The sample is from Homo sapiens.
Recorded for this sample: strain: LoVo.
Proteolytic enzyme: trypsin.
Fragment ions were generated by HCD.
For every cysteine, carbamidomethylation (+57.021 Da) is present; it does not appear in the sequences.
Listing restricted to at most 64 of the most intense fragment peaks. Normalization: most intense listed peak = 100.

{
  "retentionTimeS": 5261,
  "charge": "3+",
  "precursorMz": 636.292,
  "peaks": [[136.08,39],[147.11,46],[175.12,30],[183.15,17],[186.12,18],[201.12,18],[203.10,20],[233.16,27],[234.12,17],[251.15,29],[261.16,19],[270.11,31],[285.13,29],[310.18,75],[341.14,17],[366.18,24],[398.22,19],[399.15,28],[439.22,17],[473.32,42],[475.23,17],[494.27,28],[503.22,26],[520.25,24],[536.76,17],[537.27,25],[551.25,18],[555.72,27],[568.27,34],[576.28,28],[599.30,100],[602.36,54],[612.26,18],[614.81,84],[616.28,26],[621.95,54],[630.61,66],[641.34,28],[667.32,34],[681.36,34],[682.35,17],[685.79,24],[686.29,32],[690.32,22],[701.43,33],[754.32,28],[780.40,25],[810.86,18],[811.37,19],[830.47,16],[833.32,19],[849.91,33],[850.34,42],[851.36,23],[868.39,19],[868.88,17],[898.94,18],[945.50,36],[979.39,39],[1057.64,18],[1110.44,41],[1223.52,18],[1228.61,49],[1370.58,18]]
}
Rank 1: [+43.0058]-KDLHFLMECNHEYK (near certain, 99%)
Mods: carbamylation on the N-terminus
Chemical formula: C83H123N23O25S2
From protein: Sorting nexin-9 (SNX9, Q9Y5X1)
Residues: 484-497
Observed mass: 1905.854 Da
Order not fixed by the main ion series: none
Labelled peaks: immonium Y = 136.08; y1 = 147.11; b2-NH3 = 270.11; y2 = 310.18; int(DLH) = 366.18; int(LHF) = 398.22; y3 = 439.22; y11+++ = 503.22; b4-NH3 = 520.25; b4 = 537.27; y8++ = 555.72; y4 = 576.28; y9++ = 612.26; precursor-NH3+++ = 630.61; b5-NH3 = 667.32; y10++ = 685.79; y10++ iso1 = 686.29; y5 = 690.32; y11++ = 754.32; b6-NH3 = 780.40; y12++ = 810.86; y12++ iso1 = 811.37; y6-NH3 = 833.32; y6 = 850.34; y13++ = 868.39; y7 = 979.39; y8 = 1110.44; y9 = 1223.52; y10 = 1370.58